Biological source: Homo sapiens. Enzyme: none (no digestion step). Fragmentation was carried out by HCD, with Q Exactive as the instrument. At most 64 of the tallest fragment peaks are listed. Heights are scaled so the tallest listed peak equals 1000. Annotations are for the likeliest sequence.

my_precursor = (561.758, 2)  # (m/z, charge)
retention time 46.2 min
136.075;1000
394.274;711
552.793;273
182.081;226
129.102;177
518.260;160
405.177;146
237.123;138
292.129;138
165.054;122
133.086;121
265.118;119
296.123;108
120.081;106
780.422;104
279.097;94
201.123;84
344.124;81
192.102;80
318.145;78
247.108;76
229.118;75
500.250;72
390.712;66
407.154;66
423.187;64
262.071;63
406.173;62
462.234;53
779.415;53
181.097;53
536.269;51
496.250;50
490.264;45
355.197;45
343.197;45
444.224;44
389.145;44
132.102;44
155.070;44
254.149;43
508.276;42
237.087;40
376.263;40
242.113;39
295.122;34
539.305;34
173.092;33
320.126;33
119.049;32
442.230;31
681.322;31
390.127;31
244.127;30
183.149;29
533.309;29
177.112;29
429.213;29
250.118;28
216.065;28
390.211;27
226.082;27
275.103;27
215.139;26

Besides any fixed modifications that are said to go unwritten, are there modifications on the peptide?
No, none.

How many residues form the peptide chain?
The peptide has 9 residues.

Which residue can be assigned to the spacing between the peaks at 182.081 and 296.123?
The residue matching the gap of 114.042 is asparagine (N), residue mass 114.043.

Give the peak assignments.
{"y1 +Y": 182.08, "y2 +N": 296.12, "b2 +YT": 265.12, "b4 +AS": 423.19, "b5 +I": 536.27, "y2-17": 279.10, "y3-18": 406.17, "y3-17": 407.15, "b2-18": 247.11, "b3-18": 318.15, "b4-18": 405.18, "b5-18": 518.26, "b6-18": 681.32, "a2": 237.12, "a5": 508.28, "Y immonium": 136.08}

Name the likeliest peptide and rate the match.
YTASIYQNY [very strong, 99%]

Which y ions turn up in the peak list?
y1 and y2.

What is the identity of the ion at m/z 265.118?
m/z 265.118 is b2: the first 2 residues (YT), charge 1+.

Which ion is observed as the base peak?
That peak, m/z 136.075, is Y immonium: the immonium ion of tyrosine.